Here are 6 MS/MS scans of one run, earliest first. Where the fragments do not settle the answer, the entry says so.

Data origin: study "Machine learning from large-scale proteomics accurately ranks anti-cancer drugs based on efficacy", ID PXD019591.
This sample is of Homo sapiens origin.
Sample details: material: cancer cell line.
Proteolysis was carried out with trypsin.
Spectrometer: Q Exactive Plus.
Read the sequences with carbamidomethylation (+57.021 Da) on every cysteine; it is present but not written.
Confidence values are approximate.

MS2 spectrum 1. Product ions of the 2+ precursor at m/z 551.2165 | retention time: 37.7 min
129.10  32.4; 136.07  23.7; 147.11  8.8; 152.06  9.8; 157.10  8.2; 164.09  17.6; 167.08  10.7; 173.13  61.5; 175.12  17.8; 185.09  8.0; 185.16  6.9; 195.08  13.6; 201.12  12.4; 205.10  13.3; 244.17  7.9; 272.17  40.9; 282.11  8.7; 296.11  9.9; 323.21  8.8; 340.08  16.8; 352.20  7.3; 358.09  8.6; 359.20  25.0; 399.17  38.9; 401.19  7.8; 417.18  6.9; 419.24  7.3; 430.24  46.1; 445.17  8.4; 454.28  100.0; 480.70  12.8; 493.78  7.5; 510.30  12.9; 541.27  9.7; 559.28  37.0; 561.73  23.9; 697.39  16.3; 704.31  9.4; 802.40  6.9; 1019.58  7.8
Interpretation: (-17.03)-QTS(+79.97)YEASPR, 0.60 or (-17.03)-QT(+79.97)SYEASPR, 0.30 or (-17.03)-QTSY(+79.97)EASPR, 0.05
What each peak is, taking the likeliest candidate:
y4 430.24
y2 272.17
y5 559.28
y3 359.20
Y immonium 136.07
y1 175.12
y5-H2O 541.27
b3-H3PO4 282.11
b4-H3PO4 445.17
a2 185.09

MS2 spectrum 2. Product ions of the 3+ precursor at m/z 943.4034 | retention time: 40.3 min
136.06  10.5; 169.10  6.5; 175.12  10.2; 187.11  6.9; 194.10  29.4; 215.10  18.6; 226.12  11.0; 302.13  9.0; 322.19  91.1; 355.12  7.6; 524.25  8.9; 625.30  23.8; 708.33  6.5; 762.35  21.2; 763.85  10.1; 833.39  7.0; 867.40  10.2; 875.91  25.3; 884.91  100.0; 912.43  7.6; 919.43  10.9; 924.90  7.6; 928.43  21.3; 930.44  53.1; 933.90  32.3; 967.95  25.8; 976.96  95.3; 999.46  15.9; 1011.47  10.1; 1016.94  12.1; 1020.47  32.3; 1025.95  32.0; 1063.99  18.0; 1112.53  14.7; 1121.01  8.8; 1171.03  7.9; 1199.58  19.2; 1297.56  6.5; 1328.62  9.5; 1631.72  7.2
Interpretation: VDSSTNSSPSPQQSESLS(+79.97)PAHTSDFR, 0.99
Share of listed intensity explained: 79%
What each peak is:
y16-H3PO4²⁺ 884.91
y18-H3PO4²⁺ 976.96
y2 322.19
y8 930.44
y16²⁺ 933.90
y19-H3PO4²⁺ 1020.47
y18²⁺ 1025.95
y5 625.30
y17-H3PO4²⁺ 928.43
y6 762.35
y11-H3PO4 1199.58
b2 215.10
y20-H3PO4²⁺ 1063.99
y9-H3PO4 999.46
y18-H2O²⁺ 1016.94
PQ internal 226.12
y1 175.12
y12-H3PO4 1328.62
b3 302.13
y21-H3PO4²⁺ 1121.01
y8-H2O 912.43
y16-H2O²⁺ 924.90
y7 833.39
a2 187.11
y13-H3PO4²⁺ 708.33
y11 1297.56
PA internal 169.10

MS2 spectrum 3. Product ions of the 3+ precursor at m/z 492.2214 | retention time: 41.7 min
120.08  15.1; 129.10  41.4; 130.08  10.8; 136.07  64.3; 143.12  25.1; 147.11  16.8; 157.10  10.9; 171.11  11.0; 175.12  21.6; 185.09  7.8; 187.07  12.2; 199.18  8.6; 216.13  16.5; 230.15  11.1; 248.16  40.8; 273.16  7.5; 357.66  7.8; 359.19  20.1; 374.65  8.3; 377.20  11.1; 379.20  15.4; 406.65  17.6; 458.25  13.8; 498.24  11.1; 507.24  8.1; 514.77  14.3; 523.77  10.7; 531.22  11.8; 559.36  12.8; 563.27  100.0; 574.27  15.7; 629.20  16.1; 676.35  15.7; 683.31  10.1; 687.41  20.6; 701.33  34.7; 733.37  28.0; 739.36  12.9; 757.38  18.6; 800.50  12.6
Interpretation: SKS(+79.97)MDLGIADETK, 0.95 or S(+79.97)KSMDLGIADETK, 0.05
Share of listed intensity explained: 53%; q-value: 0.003
What each peak is, taking the likeliest candidate:
y5 563.27
y1-H2O 129.10
y2 248.16
b7-H3PO4 701.33
y7 733.37
LG-CO internal 143.12
y3-H2O 359.19
y1 147.11
b2 216.13
b5 629.20
y6 676.35
b5-H3PO4 531.22
y3 377.20
y2-H2O 230.15
LG internal 171.11
y1-NH3 130.08

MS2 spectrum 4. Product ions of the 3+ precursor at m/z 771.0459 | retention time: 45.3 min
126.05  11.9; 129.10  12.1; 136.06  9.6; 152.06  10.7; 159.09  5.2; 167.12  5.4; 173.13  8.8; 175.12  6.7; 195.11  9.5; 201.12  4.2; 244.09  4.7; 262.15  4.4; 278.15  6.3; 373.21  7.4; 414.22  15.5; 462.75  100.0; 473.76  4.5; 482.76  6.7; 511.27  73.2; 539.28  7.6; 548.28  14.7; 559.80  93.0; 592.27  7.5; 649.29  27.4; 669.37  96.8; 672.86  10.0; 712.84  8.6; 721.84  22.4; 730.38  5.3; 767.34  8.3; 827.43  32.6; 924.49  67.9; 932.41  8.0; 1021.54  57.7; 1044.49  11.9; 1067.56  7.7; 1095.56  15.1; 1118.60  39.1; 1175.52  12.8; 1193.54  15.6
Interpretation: TQSRLT(+79.97)PPTMPPPPTTQGAPR, 0.40 or T(+79.97)QSRLTPPTMPPPPTTQGAPR, 0.30 or TQS(+79.97)RLTPPTMPPPPTTQGAPR, 0.20
What each peak is, taking the likeliest candidate:
y9²⁺ 462.75
b6-H3PO4 669.37
y11²⁺ 559.80
y10²⁺ 511.27
y9 924.49
y10 1021.54
y11 1118.60
y8 827.43
b10 1193.54
y8²⁺ 414.22
b10-H3PO4 1095.56
b10-H3PO4²⁺ 548.28
b10-H2O 1175.52
b9-H2O 1044.49
PP internal 195.11
b6 767.34
b9-H3PO4²⁺ 482.76
y1 175.12
PP-CO internal 167.12
y7 730.38

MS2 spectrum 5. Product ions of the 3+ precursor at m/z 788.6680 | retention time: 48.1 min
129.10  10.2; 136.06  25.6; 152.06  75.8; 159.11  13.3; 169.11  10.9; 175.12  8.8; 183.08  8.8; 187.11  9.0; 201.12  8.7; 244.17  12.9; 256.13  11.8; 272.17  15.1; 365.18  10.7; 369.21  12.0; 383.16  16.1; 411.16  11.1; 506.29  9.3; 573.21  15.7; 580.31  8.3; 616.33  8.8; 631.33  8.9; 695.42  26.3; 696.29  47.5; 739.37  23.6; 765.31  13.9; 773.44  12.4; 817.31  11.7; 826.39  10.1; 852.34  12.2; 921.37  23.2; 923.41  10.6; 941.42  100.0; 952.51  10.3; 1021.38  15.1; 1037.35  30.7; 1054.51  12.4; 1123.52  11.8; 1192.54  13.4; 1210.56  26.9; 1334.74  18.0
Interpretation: LPASPSGSEDLSSVSSS(+79.97)PTSS(+79.97)PK, 0.85 or something unlisted, 0.15
Share of listed intensity explained: 54%; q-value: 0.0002
What each peak is:
b10 941.42
y6 696.29
y9 1037.35
b13-H2O 1210.56
y7-H3PO4²⁺ 383.16
PSGSED internal 573.21
y7-H3PO4 765.31
SV-CO internal 159.11
y2 244.17
b11 1054.51
y8-H3PO4 852.34
b4 369.21
PAS internal 256.13
b12-H2O 1123.52
y3 411.16
b10-H2O 923.41
y1-H2O 129.10
b9 826.39
SV internal 187.11
LS internal 201.12

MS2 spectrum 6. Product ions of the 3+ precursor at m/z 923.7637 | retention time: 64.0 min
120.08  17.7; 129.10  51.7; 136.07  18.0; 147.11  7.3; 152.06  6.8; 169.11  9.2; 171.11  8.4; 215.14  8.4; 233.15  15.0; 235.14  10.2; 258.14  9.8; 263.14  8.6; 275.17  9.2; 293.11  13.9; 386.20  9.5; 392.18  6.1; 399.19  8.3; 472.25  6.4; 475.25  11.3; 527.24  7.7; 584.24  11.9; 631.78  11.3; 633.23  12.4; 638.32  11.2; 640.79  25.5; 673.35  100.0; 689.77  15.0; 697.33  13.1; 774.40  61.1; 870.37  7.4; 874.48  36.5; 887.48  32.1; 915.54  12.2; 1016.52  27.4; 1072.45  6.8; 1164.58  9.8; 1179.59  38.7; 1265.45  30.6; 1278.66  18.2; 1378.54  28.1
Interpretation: KPEDS(+79.97)PSDDDVLIVYELTPTAEQK, 0.75 or KPEDSPS(+79.97)DDDVLIVYELTPTAEQK, 0.10
What each peak is, taking the likeliest candidate:
y6 673.35
y7 774.40
y1-H2O 129.10
y10 1179.59
y8 887.48
b11 1265.45
b12 1378.54
y9 1016.52
b12-H3PO4²⁺ 640.79
y11 1278.66
Y immonium 136.07
b12²⁺ 689.77
YE internal 293.11
b13-H3PO4²⁺ 697.33
b11²⁺ 633.23
b11-H3PO4²⁺ 584.24
y4 475.25
VY-CO internal 235.14
y2-NH3 258.14
y3-H2O 386.20
y2 275.17
VY internal 263.14
LT internal 215.14
PTAE internal 399.19
PTAEQ internal 527.24
y1 147.11
VYE internal 392.18